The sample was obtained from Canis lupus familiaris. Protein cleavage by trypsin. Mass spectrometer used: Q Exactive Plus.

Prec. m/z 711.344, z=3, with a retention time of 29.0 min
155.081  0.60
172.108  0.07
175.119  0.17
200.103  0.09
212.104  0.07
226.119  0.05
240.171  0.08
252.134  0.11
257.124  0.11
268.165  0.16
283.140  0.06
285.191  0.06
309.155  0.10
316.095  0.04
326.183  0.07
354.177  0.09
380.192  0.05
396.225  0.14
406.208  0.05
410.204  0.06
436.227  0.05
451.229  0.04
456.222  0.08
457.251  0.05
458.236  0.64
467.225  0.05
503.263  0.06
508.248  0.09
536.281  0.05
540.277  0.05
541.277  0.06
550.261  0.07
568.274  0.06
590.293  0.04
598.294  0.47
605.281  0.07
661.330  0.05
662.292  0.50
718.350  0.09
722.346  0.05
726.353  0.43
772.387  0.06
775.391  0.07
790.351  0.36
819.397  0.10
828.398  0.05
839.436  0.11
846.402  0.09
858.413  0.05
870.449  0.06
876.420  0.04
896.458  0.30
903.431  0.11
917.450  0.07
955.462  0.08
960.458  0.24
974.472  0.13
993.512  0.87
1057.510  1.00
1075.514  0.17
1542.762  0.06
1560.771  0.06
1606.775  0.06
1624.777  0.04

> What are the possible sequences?
GAAGPPGPPGSAGTPGLQGM[Oxidation]PGER (almost certain)

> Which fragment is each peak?
ion	m/z
y10	1057.510
y10-CH4SO	993.512
y4	458.236
int. GP	155.081
y6	662.292
y6-CH4SO	598.294
y7-CH4SO	726.353
y7	790.351
y9-CH4SO	896.458
y9	960.458
b14	1075.514
y1	175.119
int. PGL	268.165
int. PGLQ	396.225
b13	974.472
b4	257.124
y8	903.431
y8-CH4SO	839.436
int. GPP	252.134
int. GPPG	309.155
b7	508.248
b5	354.177
b3	200.103
a5	326.183
a3	172.108
b12	917.450
y17-H2O	1606.775
int. PPGSA	410.204
int. PPGPPG	503.263
y17-CH4SO	1560.771
int. PPGSAG	467.225
int. AGP	226.119
int. PGPPG	406.208
b11-H2O	828.398
b6	451.229
y17	1624.777